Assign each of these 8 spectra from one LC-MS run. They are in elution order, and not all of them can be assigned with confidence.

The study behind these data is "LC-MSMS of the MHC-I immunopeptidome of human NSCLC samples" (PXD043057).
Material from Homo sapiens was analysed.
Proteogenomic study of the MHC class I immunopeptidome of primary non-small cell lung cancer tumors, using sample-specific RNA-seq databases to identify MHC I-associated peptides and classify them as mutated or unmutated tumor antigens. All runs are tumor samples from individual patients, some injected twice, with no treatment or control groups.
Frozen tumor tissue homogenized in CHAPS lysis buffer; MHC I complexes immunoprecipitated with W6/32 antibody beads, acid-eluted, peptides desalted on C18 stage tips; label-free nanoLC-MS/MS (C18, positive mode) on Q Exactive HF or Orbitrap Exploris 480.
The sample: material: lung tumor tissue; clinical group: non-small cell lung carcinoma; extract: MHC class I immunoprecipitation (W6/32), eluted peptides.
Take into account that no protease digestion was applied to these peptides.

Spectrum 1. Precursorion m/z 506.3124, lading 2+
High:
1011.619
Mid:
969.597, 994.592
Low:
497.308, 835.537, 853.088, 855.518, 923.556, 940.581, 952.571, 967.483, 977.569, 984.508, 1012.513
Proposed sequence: RPRVAVRSA
Probability: 90%
Other candidates: none in contention
Monoisotopic mass: 1010.6097 Da
Bonds covered: 2 of 8
Fragment matches:
- 1011.619: precursor+
- 855.518: y8+
- 835.537: b7+
- 497.308: precursor-H2O++

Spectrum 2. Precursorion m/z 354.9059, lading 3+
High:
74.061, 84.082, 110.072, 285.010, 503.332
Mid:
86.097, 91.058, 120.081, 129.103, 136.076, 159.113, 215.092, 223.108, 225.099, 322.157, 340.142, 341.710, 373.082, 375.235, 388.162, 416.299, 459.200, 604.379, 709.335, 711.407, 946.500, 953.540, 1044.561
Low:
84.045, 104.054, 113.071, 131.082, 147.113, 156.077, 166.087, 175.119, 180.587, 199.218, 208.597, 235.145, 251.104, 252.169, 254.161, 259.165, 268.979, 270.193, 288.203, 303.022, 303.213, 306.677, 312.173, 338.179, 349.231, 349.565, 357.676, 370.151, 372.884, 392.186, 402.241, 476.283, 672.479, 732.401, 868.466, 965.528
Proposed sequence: no peptide assigned
A peptide near this m/z would explain some peaks: HSYATSIRK/3 at m/z 354.86, with y1+ 147.113, b2+ 225.099, y2+ 303.213, b3+ 388.162, y3+ 416.299, b4+ 459.200, y4+ 503.332, y5+ 604.379

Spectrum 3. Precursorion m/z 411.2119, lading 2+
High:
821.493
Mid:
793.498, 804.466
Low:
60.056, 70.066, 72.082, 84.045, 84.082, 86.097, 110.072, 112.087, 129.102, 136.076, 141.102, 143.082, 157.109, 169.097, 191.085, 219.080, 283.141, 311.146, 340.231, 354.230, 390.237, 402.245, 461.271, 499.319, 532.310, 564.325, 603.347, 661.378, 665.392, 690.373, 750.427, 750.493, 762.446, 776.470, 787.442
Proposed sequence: SMAAAGSVK
Probability: 80%
Other candidates: M(+15.99)AAAGSVKA, 5%
Fragment matches for the first candidate:
- 191.085: a2+
- 603.347: y7+
- 219.080: b2+
- 84.082: K-NH3 immonium
- 532.310: y6+
- 72.082: V immonium
- 129.102: y1-H2O+
- 390.237: y4+
- 461.271: y5+

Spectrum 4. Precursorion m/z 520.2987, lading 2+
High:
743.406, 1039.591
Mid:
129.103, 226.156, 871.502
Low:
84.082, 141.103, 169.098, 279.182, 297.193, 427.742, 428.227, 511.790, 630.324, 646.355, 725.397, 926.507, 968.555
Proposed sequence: APKPSSRPSL
Probability: 90%
Other candidates: none in contention
Monoisotopic mass: 1038.5822 Da
Bonds covered: 4 of 9
Fragment matches:
- 743.406: y7+
- 1039.591: precursor+
- 871.502: y8+
- 226.156: internal PK
- 141.103: a2+
- 169.098: b2+
- 297.193: b3+
- 968.555: y9+
- 84.082: K-NH3 immonium
- 646.355: y6+
- 279.182: b3-H2O+
- 427.742: y8-NH3++
- 428.227: internal PSSR
- 725.397: y7-H2O+
- 511.790: precursor-NH3++

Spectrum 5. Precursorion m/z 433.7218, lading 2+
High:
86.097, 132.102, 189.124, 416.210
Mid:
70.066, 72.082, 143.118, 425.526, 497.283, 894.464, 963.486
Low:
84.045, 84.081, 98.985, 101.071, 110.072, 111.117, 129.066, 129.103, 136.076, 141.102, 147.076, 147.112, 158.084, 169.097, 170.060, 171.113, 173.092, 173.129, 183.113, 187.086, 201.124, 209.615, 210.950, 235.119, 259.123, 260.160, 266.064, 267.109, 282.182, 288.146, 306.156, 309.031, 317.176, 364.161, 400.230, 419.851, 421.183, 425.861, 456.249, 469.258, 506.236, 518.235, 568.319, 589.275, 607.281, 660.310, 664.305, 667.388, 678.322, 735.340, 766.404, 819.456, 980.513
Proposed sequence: APHEATAGI
Probability: 99%
Other candidates: none in contention
Monoisotopic mass: 865.4294 Da
Bonds covered: 6 of 8
Fragment matches:
- 86.097: L/I immonium
- 189.124: y2+
- 132.102: y1+
- 70.066: P immonium
- 110.072: H immonium
- 589.275: b6-H2O+
- 141.102: a2+
- 735.340: b8+
- 660.310: b7-H2O+
- 171.113: y2-H2O+
- 607.281: b6+
- 364.161: internal PHE
- 169.097: b2+
- 506.236: b5+
- 306.156: b3+
- 84.045: E-H2O immonium
- 260.160: y3+
- 678.322: b7+
- 288.146: b3-H2O+

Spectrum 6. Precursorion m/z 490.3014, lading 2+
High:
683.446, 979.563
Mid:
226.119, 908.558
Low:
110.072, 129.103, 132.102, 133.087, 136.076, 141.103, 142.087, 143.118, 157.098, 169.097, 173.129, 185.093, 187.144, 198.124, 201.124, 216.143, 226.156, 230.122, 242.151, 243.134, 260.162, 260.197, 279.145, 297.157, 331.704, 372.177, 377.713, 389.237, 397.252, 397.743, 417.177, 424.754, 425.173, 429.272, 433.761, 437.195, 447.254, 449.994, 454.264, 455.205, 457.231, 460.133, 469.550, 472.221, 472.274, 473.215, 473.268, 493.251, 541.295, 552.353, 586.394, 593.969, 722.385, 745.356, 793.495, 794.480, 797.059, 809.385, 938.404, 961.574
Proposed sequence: APQPPKTKL
Probability: 99%
Other candidates: none in contention
Monoisotopic mass: 978.5862 Da
Bonds covered: 6 of 8
Fragment matches:
- 683.446: y6+
- 908.558: y8+
- 226.119: internal PQ
- 141.103: a2+
- 794.480: y7-NH3+
- 397.743: y7-NH3++
- 169.097: b2+
- 397.252: y7-H2O++
- 552.353: internal PPKTK
- 586.394: y5+
- 226.156: internal PK
- 424.754: b8++
- 132.102: y1+
- 279.145: b3-H2O+
- 297.157: b3+
- 260.197: y2+
- 198.124: internal PQ-CO
- 793.495: y7-H2O+

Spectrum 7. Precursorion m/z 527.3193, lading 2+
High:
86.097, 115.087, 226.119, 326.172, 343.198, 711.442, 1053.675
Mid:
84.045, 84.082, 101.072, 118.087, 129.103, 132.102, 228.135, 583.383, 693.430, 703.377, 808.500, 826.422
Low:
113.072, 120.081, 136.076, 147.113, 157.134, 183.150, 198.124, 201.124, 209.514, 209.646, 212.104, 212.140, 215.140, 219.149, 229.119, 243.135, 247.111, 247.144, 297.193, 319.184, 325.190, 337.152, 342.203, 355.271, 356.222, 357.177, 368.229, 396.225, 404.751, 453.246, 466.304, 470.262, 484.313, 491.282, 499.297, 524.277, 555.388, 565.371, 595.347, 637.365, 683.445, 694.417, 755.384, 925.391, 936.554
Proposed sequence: KLLEVQPQV
Probability: 99%
Other candidates: none in contention
Monoisotopic mass: 1052.6230 Da
Bonds covered: 6 of 8
Fragment matches:
- 711.442: b6+
- 226.119: internal QP
- 343.198: y3+
- 86.097: L/I immonium
- 326.172: y3-NH3+
- 84.082: K-NH3 immonium
- 583.383: b5+
- 118.087: y1+
- 808.500: b7+
- 101.072: Q immonium
- 228.135: y2-H2O+
- 693.430: b6-H2O+
- 84.045: E-H2O immonium
- 694.417: b6-NH3+
- 229.119: y2-NH3+
- 198.124: internal QP-CO
- 453.246: y4-H2O+
- 484.313: b4+
- 356.222: b6++
- 325.190: y3-H2O+
- 466.304: b4-H2O+
- 470.262: internal LEVQ
- 355.271: b3+
- 555.388: a5+
- 683.445: a6+
- 565.371: b5-H2O+
- 243.135: internal LE
- 215.140: internal LE-CO
- 404.751: b7++
- 936.554: b8+
- 342.203: internal LEV
- 357.177: internal EVQ

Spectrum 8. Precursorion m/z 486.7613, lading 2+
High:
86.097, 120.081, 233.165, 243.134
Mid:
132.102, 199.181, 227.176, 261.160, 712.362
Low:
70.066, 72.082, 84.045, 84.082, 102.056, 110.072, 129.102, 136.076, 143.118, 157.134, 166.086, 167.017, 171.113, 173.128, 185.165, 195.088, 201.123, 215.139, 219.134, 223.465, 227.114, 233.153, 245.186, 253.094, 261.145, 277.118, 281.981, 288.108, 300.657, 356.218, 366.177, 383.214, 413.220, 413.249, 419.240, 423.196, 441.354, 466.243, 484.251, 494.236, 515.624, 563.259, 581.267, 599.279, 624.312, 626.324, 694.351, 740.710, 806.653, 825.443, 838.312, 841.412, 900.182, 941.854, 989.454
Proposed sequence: FLLDHGASL
Probability: 99%
Other candidates: none in contention
Monoisotopic mass: 971.5076 Da
Bonds covered: 7 of 8
Fragment matches:
- 120.081: F immonium
- 233.165: a2+
- 86.097: L/I immonium
- 712.362: y7+
- 132.102: y1+
- 227.176: internal LL
- 199.181: internal LL-CO
- 261.160: b2+
- 484.251: y5+
- 219.134: y2+
- 694.351: y7-H2O+
- 581.267: y6-H2O+
- 366.177: internal LDH
- 599.279: y6+
- 110.072: H immonium
- 825.443: y8+
- 466.243: y5-H2O+
- 423.196: internal LDHG
- 201.123: y2-H2O+
- 841.412: b8+
- 413.220: y8++
- 626.324: b5+
- 195.088: internal HG
- 253.094: internal DH